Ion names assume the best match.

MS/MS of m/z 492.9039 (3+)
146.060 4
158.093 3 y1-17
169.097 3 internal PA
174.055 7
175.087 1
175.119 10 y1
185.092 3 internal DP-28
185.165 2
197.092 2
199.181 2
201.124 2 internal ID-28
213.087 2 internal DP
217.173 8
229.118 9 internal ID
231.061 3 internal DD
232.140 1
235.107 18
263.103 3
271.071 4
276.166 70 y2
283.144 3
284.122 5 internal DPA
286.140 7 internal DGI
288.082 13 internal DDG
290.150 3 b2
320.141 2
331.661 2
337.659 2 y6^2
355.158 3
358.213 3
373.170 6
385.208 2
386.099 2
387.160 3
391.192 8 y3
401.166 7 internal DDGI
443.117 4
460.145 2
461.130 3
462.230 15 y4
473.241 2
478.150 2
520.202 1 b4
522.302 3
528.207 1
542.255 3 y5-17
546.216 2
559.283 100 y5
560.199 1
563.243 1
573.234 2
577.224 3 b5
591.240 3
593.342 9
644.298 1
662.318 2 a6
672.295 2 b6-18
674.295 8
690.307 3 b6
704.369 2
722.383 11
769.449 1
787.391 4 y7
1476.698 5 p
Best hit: VW(kyn)DDGIIDPADTR (85%)
Bond coverage: 10 of 12 | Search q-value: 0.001 | Measured neutral mass: 1475.690 Da | Order not shown by the fragments: V1-W2

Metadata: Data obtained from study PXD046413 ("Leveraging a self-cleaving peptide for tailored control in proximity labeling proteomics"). The sample originates from Homo sapiens. Conditions of this sample: material: cells; extract: streptavidin pull-down of biotinylated proteins. Cleaved with trypsin. Measured on Q Exactive HF. Processing: isotope clusters collapsed and converted to charge 1; other peaks left as measured.